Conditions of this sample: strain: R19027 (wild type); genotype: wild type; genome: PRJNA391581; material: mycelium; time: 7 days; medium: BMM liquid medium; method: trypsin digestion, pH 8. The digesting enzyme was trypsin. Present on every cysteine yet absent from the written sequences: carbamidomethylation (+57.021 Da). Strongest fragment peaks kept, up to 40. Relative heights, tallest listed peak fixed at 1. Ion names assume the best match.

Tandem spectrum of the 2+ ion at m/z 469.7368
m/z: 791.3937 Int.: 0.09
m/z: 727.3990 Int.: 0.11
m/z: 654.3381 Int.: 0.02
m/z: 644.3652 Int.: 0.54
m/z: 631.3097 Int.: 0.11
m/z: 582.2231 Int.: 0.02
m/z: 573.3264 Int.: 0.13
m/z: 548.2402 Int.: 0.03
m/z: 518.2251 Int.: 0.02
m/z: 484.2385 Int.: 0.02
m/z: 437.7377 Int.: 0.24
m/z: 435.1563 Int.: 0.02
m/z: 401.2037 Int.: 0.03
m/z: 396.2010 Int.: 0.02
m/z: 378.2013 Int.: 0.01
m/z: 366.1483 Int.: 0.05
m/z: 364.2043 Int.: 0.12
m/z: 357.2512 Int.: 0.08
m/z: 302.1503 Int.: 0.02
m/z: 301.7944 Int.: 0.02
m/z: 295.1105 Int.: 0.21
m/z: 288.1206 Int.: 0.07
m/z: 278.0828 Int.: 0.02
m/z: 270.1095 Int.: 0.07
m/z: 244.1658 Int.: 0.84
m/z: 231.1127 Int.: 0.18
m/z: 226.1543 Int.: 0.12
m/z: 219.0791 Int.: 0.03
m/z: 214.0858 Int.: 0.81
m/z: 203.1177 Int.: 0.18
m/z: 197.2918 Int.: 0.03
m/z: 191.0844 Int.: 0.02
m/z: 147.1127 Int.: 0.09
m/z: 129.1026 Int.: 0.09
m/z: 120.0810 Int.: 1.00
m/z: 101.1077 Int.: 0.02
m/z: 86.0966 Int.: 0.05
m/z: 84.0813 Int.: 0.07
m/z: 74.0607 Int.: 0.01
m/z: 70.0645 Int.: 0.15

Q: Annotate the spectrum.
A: 147.1127 is y1+ +K | 244.1658 is y2+ +P | 357.2512 is y3+ +L | 573.3264 is y5+ +SE | 644.3652 is y6+ +A | 791.3937 is y7+ +M(ox) | 396.2010 is y7++ | 295.1105 is b2+ +FM(ox) | 366.1483 is b3+ +A | 582.2231 is b5+ +SE | 129.1026 is y1-H2O+ | 226.1543 is y2-H2O+ | 727.3990 is y7-CH4SO+ | 364.2043 is y7-CH4SO++ | 231.1127 is b2-CH4SO+ | 302.1503 is b3-CH4SO+ | 518.2251 is b5-CH4SO+ | 631.3097 is b6-CH4SO+ | 437.7377 is prec-CH4SO++ | 191.0844 is M(ox)A-CO internal | 219.0791 is M(ox)A internal | 270.1095 is ASE-H2O internal | 288.1206 is ASE internal | 401.2037 is ASEL internal | 435.1563 is M(ox)ASE internal | 70.0645 is imm P | 84.0813 is imm K-NH3 | 86.0966 is imm L/I | 101.1077 is imm K | 120.0810 is imm F

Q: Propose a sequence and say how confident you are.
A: FM(ox)ASELPK 0.99

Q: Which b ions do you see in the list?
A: b2, b3 and b5.

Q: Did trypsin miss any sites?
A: Missed sites: 0.

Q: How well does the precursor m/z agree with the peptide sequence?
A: The m/z calculates to 469.7362, so the error is +1.2 ppm.

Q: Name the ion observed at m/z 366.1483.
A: At m/z 366.1483 the ion is b3+, which denotes the first 3 residues (FMA), charge 1+.